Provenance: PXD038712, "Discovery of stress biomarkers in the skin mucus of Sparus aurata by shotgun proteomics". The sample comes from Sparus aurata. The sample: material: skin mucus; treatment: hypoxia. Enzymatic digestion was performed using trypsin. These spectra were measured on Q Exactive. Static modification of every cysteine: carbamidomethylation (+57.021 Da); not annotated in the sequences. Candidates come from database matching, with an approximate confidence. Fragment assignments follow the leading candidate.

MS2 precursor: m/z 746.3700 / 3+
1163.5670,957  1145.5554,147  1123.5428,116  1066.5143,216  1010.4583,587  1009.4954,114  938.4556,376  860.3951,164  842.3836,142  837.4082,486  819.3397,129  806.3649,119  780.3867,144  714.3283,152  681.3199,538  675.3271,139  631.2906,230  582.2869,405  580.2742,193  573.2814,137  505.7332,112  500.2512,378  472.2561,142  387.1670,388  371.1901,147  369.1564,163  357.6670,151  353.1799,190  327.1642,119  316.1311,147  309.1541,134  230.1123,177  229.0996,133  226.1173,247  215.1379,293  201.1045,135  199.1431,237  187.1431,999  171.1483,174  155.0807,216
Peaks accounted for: a2 (187.1431), y13 (1163.5670), y7 (681.3199), y9 (837.4082), y13++ (582.2869), PMSA internal (387.1670), PMSAI internal (500.2512), y10 (938.4556), b2 (215.1379), QP internal (226.1173), PMSAIM internal (631.2906), y12 (1066.5143), PG internal (155.0807), y6 (580.2742), TQ internal (230.1123), PMS internal (316.1311), y13-H2O (1145.5554), y8 (780.3867), y13-H2O++ (573.2814), PM-CO internal (201.1045), TQP-H2O internal (309.1541), PM internal (229.0996), TQP internal (327.1642), y11 (1009.4954)
Likeliest peptide: TIPMSAIMTQPGATGVTSSAGMK
P(correct): 90%
Next best: nothing close
Mods: none | Chemical formula: C93H161N25O32S3 | Error: -0.9 ppm | Explained intensity: 72% | Bond coverage: 9 of 22 | Species: Sparus aurata